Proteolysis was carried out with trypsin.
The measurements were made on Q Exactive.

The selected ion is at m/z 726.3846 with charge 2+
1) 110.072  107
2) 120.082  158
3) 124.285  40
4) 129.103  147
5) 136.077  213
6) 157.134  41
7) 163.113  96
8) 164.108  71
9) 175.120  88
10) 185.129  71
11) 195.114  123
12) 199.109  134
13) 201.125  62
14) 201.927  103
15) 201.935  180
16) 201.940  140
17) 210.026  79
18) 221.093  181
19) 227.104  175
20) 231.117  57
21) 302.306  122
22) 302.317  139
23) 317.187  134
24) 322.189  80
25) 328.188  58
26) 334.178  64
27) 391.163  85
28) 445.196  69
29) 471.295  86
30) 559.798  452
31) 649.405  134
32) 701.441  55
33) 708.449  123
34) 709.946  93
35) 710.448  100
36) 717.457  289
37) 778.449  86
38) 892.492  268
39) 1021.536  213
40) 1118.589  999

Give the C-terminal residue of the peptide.
R, arginine.

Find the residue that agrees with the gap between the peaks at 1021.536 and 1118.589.
A difference of 97.053 is observed; it matches proline (P), residue mass 97.053.

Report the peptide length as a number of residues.
Its length is 12 residues.

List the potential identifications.
YGIPENETLIFR
Confidence: 99%

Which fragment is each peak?
1118.589 is y(9); 559.798 is y(9)²⁺; 892.492 is y(7); 1021.536 is y(8); 136.077 is immonium Y; 221.093 is b(2); 227.104 is int. PE; 120.082 is immonium F; 199.109 is int. PE-CO; 649.405 is y(5); 175.120 is y(1); 778.449 is y(6); 322.189 is y(2); 334.178 is b(3)

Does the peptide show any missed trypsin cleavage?
No.

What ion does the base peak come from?
That's y(9) at m/z 1118.589, in other words the last 9 residues (PENETLIFR), charge 1+.

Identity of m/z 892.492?
Peak at m/z 892.492, assigned y(7): the last 7 residues (NETLIFR), charge 1+.

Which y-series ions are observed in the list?
y1, y2, y5, y6, y7, y8 and y9.